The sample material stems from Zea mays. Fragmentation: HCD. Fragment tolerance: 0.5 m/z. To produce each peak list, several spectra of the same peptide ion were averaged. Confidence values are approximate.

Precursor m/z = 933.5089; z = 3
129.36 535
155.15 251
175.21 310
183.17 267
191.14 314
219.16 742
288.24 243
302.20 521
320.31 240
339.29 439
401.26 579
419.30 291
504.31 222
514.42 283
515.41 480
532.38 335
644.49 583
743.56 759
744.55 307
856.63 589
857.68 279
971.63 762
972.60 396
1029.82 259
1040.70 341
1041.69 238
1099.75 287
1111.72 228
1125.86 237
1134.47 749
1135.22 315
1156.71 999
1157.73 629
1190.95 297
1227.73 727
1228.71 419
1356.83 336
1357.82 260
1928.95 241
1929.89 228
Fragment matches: y(1)+ (175.21) | y(2)+ (288.24) | y(4)+ (515.41) | y(5)+ (644.49) | y(6)+ (743.56) | y(7)+ (856.63) | y(8)+ (971.63) | y(9)+ (1099.75) | y(10)+ (1156.71) | y(11)+ (1227.73) | y(12)+ (1356.83) | y(17)+ (1928.95) | y(20)++ (1134.47) | y(21)++ (1190.95) | b(2)+ (219.16) | b(3)+ (320.31) | b(4)+ (419.30) | b(5)+ (532.38) | b(3)-H2O+ (302.20) | b(4)-H2O+ (401.26) | b(5)-H2O+ (514.42) | a(2)+ (191.14) | a(5)+ (504.31) | y(6)+ isotope (744.55) | y(7)+ isotope (857.68) | y(8)+ isotope (972.60) | y(10)+ isotope (1157.73) | y(11)+ isotope (1228.71) | y(12)+ isotope (1357.82) | y(17)+ isotope (1929.89)
Possible sequences:
- M[+15.9949]ATVLPLKPVQTFEAGQDIVEQVIR, 0.99
Mods: oxidation on M1
Formula: C125H208N32O38S
Monoisotopic mass: 2797.5048 Da
Explained intensity: 81%
Residues whose order the peaks leave open: M1-A2, P6-K8, P9-F13, Q22-V23